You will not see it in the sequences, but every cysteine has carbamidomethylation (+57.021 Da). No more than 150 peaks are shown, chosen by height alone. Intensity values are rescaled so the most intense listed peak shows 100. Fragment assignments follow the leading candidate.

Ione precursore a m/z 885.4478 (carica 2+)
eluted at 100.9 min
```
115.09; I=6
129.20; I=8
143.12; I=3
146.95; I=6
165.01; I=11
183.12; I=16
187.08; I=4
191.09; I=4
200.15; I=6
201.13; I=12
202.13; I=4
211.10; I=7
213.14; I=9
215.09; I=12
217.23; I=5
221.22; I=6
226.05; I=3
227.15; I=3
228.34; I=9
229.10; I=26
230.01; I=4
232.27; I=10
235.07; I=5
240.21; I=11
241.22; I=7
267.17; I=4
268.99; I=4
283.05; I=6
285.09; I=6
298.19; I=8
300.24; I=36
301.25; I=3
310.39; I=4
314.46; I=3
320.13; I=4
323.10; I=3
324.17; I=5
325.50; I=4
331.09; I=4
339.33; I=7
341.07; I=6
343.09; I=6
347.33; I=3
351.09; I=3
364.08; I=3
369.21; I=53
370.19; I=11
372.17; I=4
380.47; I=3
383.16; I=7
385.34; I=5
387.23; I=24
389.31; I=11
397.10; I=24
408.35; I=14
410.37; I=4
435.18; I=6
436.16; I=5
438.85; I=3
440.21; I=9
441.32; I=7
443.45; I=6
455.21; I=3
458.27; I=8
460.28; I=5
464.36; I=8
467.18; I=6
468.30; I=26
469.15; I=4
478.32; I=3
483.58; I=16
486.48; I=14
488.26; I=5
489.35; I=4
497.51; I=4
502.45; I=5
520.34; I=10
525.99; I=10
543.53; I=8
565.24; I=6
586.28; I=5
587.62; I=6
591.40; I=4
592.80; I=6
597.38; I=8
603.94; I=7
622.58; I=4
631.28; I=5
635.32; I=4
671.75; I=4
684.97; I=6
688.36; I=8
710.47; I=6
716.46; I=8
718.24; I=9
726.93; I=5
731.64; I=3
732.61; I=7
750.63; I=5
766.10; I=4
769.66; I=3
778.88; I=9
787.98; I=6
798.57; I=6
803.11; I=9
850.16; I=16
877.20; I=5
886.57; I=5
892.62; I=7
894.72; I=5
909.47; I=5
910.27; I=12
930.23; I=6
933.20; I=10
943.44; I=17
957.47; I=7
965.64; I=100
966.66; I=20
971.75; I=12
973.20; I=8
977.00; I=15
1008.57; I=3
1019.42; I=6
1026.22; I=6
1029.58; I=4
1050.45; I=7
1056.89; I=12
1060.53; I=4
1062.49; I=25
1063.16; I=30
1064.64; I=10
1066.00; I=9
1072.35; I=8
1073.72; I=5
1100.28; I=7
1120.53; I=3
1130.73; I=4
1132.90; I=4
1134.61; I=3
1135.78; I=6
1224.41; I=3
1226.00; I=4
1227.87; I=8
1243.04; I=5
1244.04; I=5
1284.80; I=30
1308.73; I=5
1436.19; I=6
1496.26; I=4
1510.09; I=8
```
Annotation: 201.13 [a2], 229.10 [b2], 232.27 [y2], 300.24 [b3], 369.21 [b4-H2O], 370.19 [b4-H2O isotope], 387.23 [b4], 458.27 [a5], 468.30 [b5-H2O], 469.15 [b5-H2O isotope], 478.32 [y4], 483.58 [y8++], 486.48 [b5], 543.53 [b6], 688.36 [b7-H2O], 965.64 [y8], 966.66 [y8 isotope], 1064.64 [y9], 1227.87 [y10], 1284.80 [y11]
First choice: DLASVGYVPFENFVGR
Confidence in the match: 0.99
Modified residues: none
Molecular formula: C82H120N20O24
Theoretical neutral mass: 1768.8784 Da
Error: +1.5 ppm
Bond coverage: 9 of 15
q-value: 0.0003

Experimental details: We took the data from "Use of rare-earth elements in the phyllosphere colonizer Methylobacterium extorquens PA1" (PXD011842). The sample analysed here came from Methylorubrum extorquens PA1. Conditions of this sample: strain: PA1; material: bacterial cells. The digestion used trypsin. Precursors were fragmented using HCD; instrument: Orbitrap Fusion. Low-resolution MS/MS; allow 0.5 m/z on fragment masses.